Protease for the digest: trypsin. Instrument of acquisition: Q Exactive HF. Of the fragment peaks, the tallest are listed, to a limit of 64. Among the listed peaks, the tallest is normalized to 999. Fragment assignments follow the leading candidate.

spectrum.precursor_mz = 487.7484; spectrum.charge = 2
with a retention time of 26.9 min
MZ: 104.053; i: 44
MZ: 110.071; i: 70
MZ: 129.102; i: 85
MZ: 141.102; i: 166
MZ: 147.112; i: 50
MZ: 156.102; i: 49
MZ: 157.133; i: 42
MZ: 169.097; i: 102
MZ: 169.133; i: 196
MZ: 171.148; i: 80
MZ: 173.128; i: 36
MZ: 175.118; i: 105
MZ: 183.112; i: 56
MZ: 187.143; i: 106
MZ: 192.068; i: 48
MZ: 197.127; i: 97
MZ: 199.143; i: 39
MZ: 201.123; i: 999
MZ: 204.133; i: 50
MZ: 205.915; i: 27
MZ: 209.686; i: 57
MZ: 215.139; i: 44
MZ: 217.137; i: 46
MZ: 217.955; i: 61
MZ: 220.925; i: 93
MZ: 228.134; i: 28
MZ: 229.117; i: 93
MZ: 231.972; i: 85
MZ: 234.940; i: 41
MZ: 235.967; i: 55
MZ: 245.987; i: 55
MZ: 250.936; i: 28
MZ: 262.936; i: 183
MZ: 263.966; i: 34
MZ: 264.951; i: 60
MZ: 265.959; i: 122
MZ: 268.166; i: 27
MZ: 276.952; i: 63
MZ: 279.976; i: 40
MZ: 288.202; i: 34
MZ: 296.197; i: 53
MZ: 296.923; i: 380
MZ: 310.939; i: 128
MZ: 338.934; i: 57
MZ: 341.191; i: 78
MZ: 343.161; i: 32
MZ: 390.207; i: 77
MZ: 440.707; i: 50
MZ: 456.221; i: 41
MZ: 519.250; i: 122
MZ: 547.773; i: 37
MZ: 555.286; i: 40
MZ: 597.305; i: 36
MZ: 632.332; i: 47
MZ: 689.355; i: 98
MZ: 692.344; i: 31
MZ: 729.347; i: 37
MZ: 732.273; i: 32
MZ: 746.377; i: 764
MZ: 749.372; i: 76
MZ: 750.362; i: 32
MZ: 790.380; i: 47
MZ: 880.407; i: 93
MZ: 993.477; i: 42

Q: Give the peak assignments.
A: 175.118 is y(1), 390.207 is y(3), 519.250 is y(4), 632.332 is y(5), 689.355 is y(6), 746.377 is y(7), 229.117 is b(2), 343.161 is b(4), 729.347 is y(7)-NH3, 201.123 is a(2), 228.134 is internal IGG

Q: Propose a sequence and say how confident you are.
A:
* DIGGLETNR [confident]
Likely co-fragmented peptide: APVVTIMGHVDHGK, charge 3, m/z 487.60; its peaks: 147.112 is y(1), 169.097 is b(2), 204.133 is y(2), 268.166 is b(3), 341.191 is y(3), 456.221 is y(4), 555.286 is y(5), 692.344 is y(6), 880.407 is y(8)